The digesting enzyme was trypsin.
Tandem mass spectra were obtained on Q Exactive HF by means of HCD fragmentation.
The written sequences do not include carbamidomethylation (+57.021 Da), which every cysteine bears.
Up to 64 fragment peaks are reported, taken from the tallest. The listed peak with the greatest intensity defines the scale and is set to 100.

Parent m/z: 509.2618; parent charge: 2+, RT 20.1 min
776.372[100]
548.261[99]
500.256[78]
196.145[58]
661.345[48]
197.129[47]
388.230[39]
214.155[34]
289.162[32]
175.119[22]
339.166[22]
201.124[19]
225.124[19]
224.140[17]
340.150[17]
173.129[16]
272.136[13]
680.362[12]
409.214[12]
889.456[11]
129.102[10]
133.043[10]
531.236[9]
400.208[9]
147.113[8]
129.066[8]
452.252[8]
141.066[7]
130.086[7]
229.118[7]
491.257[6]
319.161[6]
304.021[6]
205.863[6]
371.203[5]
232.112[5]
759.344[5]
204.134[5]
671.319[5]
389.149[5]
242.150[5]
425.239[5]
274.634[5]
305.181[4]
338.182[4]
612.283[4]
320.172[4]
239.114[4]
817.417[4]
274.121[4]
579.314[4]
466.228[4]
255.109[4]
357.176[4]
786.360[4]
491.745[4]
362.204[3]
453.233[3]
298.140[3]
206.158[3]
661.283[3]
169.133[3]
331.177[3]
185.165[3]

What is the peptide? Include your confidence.
QLDLCVNR
Assignment confidence: very strong, 99%

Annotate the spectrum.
{"175.119": "y1", "289.162": "y2", "388.230": "y3", "548.261": "y4", "274.634": "y4++", "661.345": "y5", "331.177": "y5++", "776.372": "y6", "889.456": "y7", "242.150": "b2", "357.176": "b3", "272.136": "y2-NH3", "371.203": "y3-NH3", "531.236": "y4-NH3", "759.344": "y6-NH3", "224.140": "b2-H2O", "225.124": "b2-NH3", "339.166": "b3-H2O", "340.150": "b3-NH3", "452.252": "b4-H2O", "453.233": "b4-NH3", "612.283": "b5-H2O", "214.155": "a2", "500.256": "precursor-H2O++", "229.118": "int LD", "274.121": "int LC", "389.149": "int DLC", "133.043": "immonium C(cam)"}
Probable second peptide in the scan: SLHTLFGDK, charge 2, m/z 509.27; its peaks: y1 147.113, b2 201.124, y3 319.161, b3 338.182, y4 466.228, y5 579.314, y6 680.362, y7 817.417